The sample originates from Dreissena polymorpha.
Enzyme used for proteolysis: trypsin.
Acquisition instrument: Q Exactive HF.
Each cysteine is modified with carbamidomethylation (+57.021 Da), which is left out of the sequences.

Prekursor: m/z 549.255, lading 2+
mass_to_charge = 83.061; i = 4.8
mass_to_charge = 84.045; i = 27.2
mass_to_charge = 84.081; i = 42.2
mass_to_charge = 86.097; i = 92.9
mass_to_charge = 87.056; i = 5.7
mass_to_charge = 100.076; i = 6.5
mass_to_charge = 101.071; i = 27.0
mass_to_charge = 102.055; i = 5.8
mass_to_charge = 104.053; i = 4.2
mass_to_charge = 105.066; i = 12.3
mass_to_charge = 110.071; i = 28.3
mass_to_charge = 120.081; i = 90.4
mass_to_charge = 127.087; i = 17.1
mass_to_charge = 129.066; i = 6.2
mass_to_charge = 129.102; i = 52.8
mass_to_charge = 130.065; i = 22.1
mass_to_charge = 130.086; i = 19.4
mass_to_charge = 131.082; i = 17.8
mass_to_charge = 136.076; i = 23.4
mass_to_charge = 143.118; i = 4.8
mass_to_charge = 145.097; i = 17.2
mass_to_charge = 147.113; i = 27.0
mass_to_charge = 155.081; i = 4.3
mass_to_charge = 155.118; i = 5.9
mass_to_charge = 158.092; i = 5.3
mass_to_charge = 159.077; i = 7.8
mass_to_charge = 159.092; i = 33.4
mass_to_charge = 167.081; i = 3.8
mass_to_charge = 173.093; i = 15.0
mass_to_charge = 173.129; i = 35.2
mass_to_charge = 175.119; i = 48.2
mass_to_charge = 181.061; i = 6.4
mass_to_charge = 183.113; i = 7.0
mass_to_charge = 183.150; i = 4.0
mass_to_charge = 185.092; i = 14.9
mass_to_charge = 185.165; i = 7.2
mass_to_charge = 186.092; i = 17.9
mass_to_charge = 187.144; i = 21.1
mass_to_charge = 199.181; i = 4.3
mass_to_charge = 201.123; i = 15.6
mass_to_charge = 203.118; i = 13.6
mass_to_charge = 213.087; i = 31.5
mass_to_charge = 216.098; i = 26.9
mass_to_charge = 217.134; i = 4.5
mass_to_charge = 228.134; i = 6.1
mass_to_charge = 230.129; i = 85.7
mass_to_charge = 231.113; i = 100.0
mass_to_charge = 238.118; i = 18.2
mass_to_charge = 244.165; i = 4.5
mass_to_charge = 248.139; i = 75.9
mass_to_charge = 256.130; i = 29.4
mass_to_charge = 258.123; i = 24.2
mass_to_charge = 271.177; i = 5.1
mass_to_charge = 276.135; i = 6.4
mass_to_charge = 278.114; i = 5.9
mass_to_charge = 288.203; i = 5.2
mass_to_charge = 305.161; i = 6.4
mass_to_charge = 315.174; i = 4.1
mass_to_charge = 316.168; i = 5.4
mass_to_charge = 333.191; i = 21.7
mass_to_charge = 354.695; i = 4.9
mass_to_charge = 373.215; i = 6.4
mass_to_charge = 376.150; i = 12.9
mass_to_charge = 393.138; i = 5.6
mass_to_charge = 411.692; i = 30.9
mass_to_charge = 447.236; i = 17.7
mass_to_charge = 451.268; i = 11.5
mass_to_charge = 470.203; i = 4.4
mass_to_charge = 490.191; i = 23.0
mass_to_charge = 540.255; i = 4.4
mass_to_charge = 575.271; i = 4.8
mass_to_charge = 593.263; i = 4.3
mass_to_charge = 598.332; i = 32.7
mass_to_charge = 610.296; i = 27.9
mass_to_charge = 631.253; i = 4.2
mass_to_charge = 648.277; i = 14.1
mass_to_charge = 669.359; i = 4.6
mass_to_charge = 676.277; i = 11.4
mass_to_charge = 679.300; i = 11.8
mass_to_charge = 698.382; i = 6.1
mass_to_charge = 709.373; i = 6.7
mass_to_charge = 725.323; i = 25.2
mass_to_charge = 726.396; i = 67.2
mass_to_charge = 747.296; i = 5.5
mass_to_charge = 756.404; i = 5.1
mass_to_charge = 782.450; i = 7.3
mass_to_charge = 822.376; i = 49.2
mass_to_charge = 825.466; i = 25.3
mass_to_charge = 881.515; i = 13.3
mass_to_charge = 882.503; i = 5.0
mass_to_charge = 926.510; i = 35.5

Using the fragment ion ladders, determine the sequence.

Precursor record: m/z 549.255 | charge 2+ | neutral mass 1096.495 Da.

y series from the C-terminal end, starting value H2O + H+ (19.018):
y1 147.113: +128.095 = K
y2 333.191: +186.078 = W
y3 447.236: +114.045 = N
y4 610.296: +163.060 = Y
y5 725.323: +115.027 = D
y6 822.376: +97.053 = P
From the last y ion up to MH+: 275.13 = a gap that could be F + Q, or K + M(+15.99)

Result: [275.13 Da]PDYNWK, incomplete where a mass is shown.

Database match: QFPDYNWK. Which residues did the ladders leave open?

275.13: QF, 275.127 by calculation
The whole peptide comes to 1096.498 Da, against 1096.495 measured.

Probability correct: 99%
Assignments: y1 = 147.113 | y2 = 333.191 | y3 = 447.236 | y4 = 610.296 | y5 = 725.323 | y6 = 822.376 | y6²⁺ = 411.692 | b2 = 276.135 | y1-H2O = 129.102 | y1-NH3 = 130.086 | y2-NH3 = 316.168 | y4-NH3 = 593.263 | b2-H2O = 258.123 | b4-H2O = 470.203 | a1 = 101.071 | a2 = 248.139 | prec-H2O²⁺ = 540.255 | PDY internal = 376.150 | DYN internal = 393.138 | PDYN internal = 490.191 | imm. Q-NH3 = 84.045 | imm. K-NH3 = 84.081 | imm. N = 87.056 | imm. F = 120.081 | imm. Y = 136.076 | imm. W = 159.092
Likely interfering peptide: ATTVQFYLR, 2+, precursor 549.80. Ions: b2 = 173.093 | y1 = 175.119 | y2 = 288.203 | y3 = 451.268 | y4 = 598.332 | y5 = 726.396 | y7 = 926.510